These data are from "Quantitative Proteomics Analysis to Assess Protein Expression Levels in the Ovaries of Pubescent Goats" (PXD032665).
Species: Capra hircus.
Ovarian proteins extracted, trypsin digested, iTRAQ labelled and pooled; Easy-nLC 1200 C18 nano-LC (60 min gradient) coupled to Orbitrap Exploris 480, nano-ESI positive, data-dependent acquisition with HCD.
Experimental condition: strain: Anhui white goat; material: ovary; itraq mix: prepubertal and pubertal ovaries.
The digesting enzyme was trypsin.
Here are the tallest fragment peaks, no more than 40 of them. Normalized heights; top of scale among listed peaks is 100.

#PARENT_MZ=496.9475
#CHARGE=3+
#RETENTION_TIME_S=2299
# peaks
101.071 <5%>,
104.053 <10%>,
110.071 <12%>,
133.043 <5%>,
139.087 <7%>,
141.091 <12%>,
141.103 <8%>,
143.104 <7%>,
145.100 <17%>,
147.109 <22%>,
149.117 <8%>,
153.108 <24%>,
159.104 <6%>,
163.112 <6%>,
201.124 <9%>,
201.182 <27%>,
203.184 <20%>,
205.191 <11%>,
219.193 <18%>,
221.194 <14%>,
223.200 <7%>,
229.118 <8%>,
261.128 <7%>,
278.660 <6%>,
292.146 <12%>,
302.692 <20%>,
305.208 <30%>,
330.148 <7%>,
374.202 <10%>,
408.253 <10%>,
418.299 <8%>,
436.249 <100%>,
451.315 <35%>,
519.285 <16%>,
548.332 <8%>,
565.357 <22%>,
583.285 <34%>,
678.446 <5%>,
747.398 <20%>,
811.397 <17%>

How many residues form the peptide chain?
Length: 7 residues.

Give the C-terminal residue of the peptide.
K, that is, lysine.

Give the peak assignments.
- y1 +K[iTRAQ8plex], 451.315
- y2 +N, 565.357
- y3 +L, 678.446
- b1 +[iTRAQ8plex]-M, 436.249
- b2 +M[Oxidation], 583.285
- b4 +LD, 811.397
- y2-NH3, 548.332
- b2-CH4SO, 519.285
- b4-CH4SO, 747.398
- a1, 408.253
- immonium M, 104.053
- intact tag, 305.208

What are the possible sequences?
[iTRAQ8plex]-MM[Oxidation]LDLNK[iTRAQ8plex]
Assignment confidence: high
Other contenders: -

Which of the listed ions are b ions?
b1, b2 and b4.